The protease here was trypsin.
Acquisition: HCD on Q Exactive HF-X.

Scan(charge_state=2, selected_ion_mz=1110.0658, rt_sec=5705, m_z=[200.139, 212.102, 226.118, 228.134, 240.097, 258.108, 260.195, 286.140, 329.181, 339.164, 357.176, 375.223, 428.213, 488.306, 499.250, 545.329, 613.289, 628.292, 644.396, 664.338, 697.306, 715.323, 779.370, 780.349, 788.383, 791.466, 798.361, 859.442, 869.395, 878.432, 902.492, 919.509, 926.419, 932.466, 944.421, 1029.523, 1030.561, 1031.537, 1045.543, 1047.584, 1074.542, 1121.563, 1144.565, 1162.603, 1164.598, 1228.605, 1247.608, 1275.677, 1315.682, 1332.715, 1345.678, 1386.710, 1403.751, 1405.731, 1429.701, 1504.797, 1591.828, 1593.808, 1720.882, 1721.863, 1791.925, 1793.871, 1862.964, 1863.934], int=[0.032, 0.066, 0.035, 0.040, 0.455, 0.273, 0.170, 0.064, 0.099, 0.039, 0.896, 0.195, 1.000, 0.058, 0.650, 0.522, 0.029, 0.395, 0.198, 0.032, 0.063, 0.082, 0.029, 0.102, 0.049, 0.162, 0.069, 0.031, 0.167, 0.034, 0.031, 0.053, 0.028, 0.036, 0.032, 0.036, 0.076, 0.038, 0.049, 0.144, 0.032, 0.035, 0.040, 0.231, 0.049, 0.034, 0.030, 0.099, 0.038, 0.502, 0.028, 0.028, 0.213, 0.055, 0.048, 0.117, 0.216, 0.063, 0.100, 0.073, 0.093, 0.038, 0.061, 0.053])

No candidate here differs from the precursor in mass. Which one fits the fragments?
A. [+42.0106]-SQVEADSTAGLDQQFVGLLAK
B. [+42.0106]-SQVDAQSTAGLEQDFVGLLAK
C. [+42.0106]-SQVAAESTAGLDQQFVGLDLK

C
b and y ions matched in the spectrum: 4 for A, 4 for B and 22 for C.

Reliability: 99%
Peak labels:
mz,ion
260.195,y2
375.223,y3
488.306,y4
545.329,y5
644.396,y6
791.466,y7
1047.584,y9
1162.603,y10
1332.715,y12
1403.751,y13
1504.797,y14
1591.828,y15
1720.882,y16
1791.925,y17
1045.543,y20^2
258.108,b2
357.176,b3
428.213,b4
499.250,b5
628.292,b6
715.323,b7
944.421,b10
902.492,y8-NH3
1030.561,y9-NH3
1315.682,y12-NH3
1386.710,y13-NH3
240.097,b2-H2O
339.164,b3-H2O
697.306,b7-H2O
798.361,b8-H2O
869.395,b9-H2O
926.419,b10-H2O
329.181,a3
200.139,internal QV-CO
228.134,internal QV
286.140,internal GLD